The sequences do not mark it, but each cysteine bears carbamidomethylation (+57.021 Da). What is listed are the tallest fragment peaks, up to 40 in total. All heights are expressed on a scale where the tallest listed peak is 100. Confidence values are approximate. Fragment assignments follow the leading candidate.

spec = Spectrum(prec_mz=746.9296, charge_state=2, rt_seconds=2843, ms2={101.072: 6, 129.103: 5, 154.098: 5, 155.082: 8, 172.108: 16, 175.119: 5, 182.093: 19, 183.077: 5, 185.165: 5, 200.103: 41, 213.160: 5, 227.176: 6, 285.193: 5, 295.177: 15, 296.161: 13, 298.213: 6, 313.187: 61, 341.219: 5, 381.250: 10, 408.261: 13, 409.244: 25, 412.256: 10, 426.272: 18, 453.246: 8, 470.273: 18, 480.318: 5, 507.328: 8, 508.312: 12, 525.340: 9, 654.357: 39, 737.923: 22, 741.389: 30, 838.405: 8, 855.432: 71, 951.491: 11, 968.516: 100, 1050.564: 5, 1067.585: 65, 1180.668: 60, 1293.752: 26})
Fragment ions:
m/z 101.072: a1
m/z 172.108: a2
m/z 175.119: y1
m/z 182.093: b2-H2O
m/z 183.077: b2-NH3
m/z 185.165: LV-CO internal
m/z 200.103: b2
m/z 213.160: LV internal
m/z 227.176: IL internal
m/z 285.193: a3
m/z 295.177: b3-H2O
m/z 296.161: b3-NH3
m/z 298.213: AIL internal
m/z 313.187: b3
m/z 408.261: b4-H2O
m/z 409.244: b4-NH3
m/z 426.272: b4
m/z 453.246: y4-NH3
m/z 470.273: y4
m/z 507.328: b5-H2O
m/z 508.312: b5-NH3
m/z 525.340: b5
m/z 654.357: y6
m/z 737.923: p-H2O^2
m/z 741.389: y7
m/z 838.405: y8-NH3
m/z 855.432: y8
m/z 951.491: y9-NH3
m/z 968.516: y9
m/z 1050.564: y10-NH3
m/z 1067.585: y10
m/z 1180.668: y11
m/z 1293.752: y12
Possible peptides: {"QAILVLNSPSPPTR": "near certain"}
Precursor mass error: +2.5 ppm | Matched intensity: 94% | Bond coverage: 9 of 13

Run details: This sample is of Actinia fragacea origin. The peptides come from proteins digested with trypsin. How were the spectra acquired? On Q Exactive HF, using HCD.